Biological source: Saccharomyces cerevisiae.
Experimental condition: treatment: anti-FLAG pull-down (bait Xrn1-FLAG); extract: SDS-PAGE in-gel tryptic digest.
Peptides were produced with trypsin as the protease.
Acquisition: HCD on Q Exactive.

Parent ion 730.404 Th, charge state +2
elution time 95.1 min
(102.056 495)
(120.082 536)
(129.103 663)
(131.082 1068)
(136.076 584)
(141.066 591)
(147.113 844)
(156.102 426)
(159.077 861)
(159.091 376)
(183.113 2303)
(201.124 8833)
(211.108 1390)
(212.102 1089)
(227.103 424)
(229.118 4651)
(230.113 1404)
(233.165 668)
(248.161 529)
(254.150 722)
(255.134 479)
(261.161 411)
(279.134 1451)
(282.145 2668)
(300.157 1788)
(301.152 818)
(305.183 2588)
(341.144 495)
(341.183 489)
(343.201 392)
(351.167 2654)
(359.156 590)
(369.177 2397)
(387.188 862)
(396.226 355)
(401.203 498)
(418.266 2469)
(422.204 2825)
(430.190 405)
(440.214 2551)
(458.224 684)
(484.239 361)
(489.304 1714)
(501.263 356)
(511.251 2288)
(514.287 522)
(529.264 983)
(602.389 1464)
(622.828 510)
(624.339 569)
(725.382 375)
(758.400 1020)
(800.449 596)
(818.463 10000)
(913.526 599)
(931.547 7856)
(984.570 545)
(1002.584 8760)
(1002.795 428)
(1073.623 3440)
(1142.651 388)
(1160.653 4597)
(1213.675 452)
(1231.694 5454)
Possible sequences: {"EVASAALSELALGTK": "high"}
Chemical formula: C63H110N16O23 | Matched intensity: 82% | Cleavages seen: 12 of 14 | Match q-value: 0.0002 | Protein match: Importin subunit beta-4 (KAP123, P40069) | Neutral mass: 1458.793 Da | Residues the ladder does not order: E1-V2, S8-E9
Interpreted peaks:
(102.056 495) "a1"
(120.082 536) "unknown"
(129.103 663) "y1-H2O"
(131.082 1068) "internal AS-CO"
(136.076 584) "unknown"
(141.066 591) "internal AS-H2O"
(147.113 844) "y1"
(156.102 426) "unknown"
(159.077 861) "internal AS"
(159.091 376) "unknown"
(183.113 2303) "unknown"
(201.124 8833) "a2"
(211.108 1390) "b2-H2O"
(212.102 1089) "internal ASA-H2O"
(227.103 424) "unknown"
(229.118 4651) "b2"
(230.113 1404) "internal ASA"
(233.165 668) "unknown"
(248.161 529) "y2"
(254.150 722) "unknown"
(255.134 479) "unknown"
(261.161 411) "unknown"
(279.134 1451) "unknown"
(282.145 2668) "b3-H2O"
(300.157 1788) "b3"
(301.152 818) "internal ASAA"
(305.183 2588) "y3"
(341.144 495) "unknown"
(341.183 489) "unknown"
(343.201 392) "internal SAAL"
(351.167 2654) "unknown"
(359.156 590) "unknown"
(369.177 2397) "b4-H2O"
(387.188 862) "b4"
(396.226 355) "unknown"
(401.203 498) "internal ALSE"
(418.266 2469) "y4"
(422.204 2825) "unknown"
(430.190 405) "unknown"
(440.214 2551) "b5-H2O"
(458.224 684) "b5"
(484.239 361) "unknown"
(489.304 1714) "y5"
(501.263 356) "a6"
(511.251 2288) "b6-H2O"
(514.287 522) "unknown"
(529.264 983) "b6"
(602.389 1464) "y6"
(622.828 510) "unknown"
(624.339 569) "b7-H2O"
(725.382 375) "unknown"
(758.400 1020) "unknown"
(800.449 596) "y8-H2O"
(818.463 10000) "y8"
(913.526 599) "unknown"
(931.547 7856) "y9"
(984.570 545) "y10-H2O"
(1002.584 8760) "y10"
(1002.795 428) "unknown"
(1073.623 3440) "y11"
(1142.651 388) "y12-H2O"
(1160.653 4597) "y12"
(1213.675 452) "y13-H2O"
(1231.694 5454) "y13"